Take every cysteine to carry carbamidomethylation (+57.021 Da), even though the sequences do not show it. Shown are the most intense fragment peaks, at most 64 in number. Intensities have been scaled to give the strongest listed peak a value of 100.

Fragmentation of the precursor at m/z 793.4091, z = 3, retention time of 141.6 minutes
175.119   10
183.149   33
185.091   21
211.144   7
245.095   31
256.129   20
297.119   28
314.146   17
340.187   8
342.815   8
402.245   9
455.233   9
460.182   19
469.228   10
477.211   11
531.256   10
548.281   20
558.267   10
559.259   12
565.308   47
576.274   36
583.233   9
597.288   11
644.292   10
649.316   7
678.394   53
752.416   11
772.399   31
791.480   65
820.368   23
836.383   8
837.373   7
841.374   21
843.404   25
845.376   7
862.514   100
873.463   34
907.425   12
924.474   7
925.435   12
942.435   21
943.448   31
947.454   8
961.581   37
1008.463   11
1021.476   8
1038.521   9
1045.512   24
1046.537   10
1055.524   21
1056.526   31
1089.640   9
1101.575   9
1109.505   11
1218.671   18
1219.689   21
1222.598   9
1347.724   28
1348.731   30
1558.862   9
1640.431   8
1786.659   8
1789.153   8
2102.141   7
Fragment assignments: 175.119 is y1+, 402.245 is y4+, 565.308 is y5+, 678.394 is y6+, 791.480 is y7+, 862.514 is y8+, 961.581 is y9+, 1089.640 is y10+, 1218.671 is y11+, 1347.724 is y12+, 314.146 is b3+, 477.211 is b4+, 576.274 is b5+, 820.368 is b7+, 548.281 is y5-NH3+, 297.119 is b3-NH3+, 460.182 is b4-NH3+, 558.267 is b5-H2O+, 183.149 is PI-CO internal, 211.144 is PI internal, 245.095 is PM[Oxidation] internal, 340.187 is PIE internal, 455.233 is PM[Oxidation]PI internal, 469.228 is PIEE internal, 597.288 is PIEEQ internal, 1348.731 is y12+ 13C
Top hit: QGQYVPM[Oxidation]PIEEQVAIIYAGVR picked at isotope +1
Confidence in the match: 80%

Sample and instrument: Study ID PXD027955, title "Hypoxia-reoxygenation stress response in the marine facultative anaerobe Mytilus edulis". Sampled organism(s): Mytilus edulis. Experimental condition: material: digestive gland mitochondria; extract: phosphoprotein enrichment; treatment: hypoxia-reoxygenation (10 min anoxia, 15 min reoxygenation). Digestion protease: trypsin. Source instrument: Q Exactive.